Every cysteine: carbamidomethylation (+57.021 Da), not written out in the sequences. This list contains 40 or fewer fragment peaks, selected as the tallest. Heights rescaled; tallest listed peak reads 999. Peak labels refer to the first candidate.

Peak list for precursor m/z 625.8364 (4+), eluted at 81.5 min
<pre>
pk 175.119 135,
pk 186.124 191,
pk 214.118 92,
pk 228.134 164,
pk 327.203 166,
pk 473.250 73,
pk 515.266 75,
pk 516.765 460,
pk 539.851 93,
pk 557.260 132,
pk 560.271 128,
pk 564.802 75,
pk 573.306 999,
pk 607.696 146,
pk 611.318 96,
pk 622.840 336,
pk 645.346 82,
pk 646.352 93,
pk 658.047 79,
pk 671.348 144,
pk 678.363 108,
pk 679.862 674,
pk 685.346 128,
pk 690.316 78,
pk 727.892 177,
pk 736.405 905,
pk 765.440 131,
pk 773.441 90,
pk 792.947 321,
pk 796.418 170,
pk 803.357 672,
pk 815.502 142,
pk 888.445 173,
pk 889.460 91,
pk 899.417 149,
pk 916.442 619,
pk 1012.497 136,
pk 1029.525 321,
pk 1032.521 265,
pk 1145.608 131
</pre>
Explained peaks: 175.119 y1 | 186.124 internal NV-CO | 214.118 internal NV | 228.134 internal NL | 327.203 internal LNV | 473.250 y8^2 | 516.765 y9^2 | 560.271 b5 | 573.306 y10^2 | 622.840 y11^2 | 645.346 y5 | 671.348 y12-NH3^2 | 679.862 y12^2 | 727.892 y13-NH3^2 | 736.405 y13^2 | 773.441 y6 | 792.947 y14^2 | 796.418 y21^3 | 803.357 b7 | 888.445 a8 | 899.417 b8-NH3 | 916.442 b8 | 1012.497 b9-NH3 | 1029.525 b9 | 1032.521 y9 | 1145.608 y10
ID: IPDAYENLLLNVLSGDKSHFVR [near certain, 99%]
PTMs: none; Molecular formula: C113H178N30O34; Precursor mass error: +1.7 ppm; Cleavages seen: 13 of 21; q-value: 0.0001; Neutral mass: 2499.316 Da; Order not fixed by the main ion series: P2-Y5, E6-N7, G15-D16, S18-V21

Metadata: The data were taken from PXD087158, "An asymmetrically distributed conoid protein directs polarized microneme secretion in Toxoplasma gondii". Sample organism: Toxoplasma gondii ME49. Biotinylated proteins enriched on streptavidin magnetic beads, separated by SDS-PAGE, in-gel reduced, alkylated and trypsin-digested; peptides analysed by LC-MS/MS on Orbitrap Astral and Orbitrap Eclipse. The sample: extract: streptavidin enrichment of biotinylated proteins, in-gel tryptic digest. Proteolysis was carried out with trypsin.